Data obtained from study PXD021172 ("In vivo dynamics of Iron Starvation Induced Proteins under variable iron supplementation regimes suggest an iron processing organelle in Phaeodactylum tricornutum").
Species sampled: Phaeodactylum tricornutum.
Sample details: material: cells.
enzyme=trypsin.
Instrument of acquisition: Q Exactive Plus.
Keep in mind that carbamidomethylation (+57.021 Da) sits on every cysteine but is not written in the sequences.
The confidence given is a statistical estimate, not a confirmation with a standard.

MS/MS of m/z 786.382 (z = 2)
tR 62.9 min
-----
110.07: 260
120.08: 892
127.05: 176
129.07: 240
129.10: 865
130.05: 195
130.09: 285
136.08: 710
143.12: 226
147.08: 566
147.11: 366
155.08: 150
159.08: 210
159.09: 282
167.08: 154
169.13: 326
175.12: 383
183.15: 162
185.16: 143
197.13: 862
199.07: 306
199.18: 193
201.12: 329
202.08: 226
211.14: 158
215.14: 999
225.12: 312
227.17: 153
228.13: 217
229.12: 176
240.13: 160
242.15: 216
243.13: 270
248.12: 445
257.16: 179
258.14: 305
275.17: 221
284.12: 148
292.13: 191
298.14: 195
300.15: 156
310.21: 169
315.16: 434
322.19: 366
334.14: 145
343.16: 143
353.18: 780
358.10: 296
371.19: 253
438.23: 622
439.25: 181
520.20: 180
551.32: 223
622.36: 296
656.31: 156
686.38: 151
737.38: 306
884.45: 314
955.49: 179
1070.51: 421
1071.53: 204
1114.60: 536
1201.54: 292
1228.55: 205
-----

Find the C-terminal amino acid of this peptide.
K, lysine.

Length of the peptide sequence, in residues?
The peptide has 13 residues.

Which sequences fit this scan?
{"EIQMDAFDALYQK": "90%"}

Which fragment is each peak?
215.14: a2, 120.08: imm(F), 129.10: y1-H2O, 353.18: b3-H2O, 136.08: imm(Y), 438.23: y3, 1070.51: y9, 147.11: y1, 884.45: y7, 225.12: b2-H2O, 737.38: y6, 258.14: y2-NH3, 622.36: y5, 1201.54: y10, 130.09: y1-NH3, 243.13: b2, 371.19: b3, 551.32: y4, 275.17: y2, 242.15: int. IQ, 292.13: int. YQ, 955.49: y8, 257.16: y2-H2O, 300.15: int. DAL, 656.31: y11-H2O(2+), 334.14: int. DAF

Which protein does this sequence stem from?
Dihydrolipoamide acetyltransferase component of pyruvate dehydrogenase complex (DHLTA_3, B7GDA9), residues 281 to 293 (other genes whose proteins hold it: 1).